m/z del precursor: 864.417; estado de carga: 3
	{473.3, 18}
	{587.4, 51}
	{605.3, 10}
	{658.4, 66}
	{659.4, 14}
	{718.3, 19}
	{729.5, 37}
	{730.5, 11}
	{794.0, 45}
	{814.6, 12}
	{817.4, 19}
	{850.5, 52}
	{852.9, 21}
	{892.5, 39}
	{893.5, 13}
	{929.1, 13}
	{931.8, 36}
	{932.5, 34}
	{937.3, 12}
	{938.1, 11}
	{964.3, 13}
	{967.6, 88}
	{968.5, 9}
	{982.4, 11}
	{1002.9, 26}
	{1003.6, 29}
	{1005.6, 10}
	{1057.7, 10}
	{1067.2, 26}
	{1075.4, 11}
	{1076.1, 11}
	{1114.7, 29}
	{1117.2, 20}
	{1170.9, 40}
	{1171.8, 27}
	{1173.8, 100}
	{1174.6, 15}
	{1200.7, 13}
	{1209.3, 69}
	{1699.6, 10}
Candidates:
- AQEIYIVM(ox)SGEMM(ox)ALYAANNIAR - 45%
- AQEIYIVM(ox)SGEM(ox)MALYAANNIAR - 45%
- AQEIYIVMSGEM(ox)M(ox)ALYAANNIAR - 5%
Positional isomers that this scan does not fully resolve.
Neutral mass: 2590.229 Da
Fragment ions under the best match: y_4 (473.3), y_5 (587.4), b_5 (605.3), y_6 (658.4), y_6 M+1 (659.4), b_6 (718.3), y_7 (729.5), y_7 M+1 (730.5), b_14^2 (794.0), y_15^2 (814.6), b_7 (817.4), b_15^2 (850.5), y_8 (892.5), y_8 M+1 (893.5), b_16^2 (931.8), y_17^2 (937.3), b_17^2 (967.6), b_18^2 (1002.9), y_9 (1005.6), y_19^2 (1075.4), b_20^2 (1117.2), b_21^2 (1173.8), b_22^2 (1209.3)

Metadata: Protease used: trypsin. Instrument: LTQ Orbitrap; fragmentation: CID. Expect fragment mass errors of up to 0.5 m/z.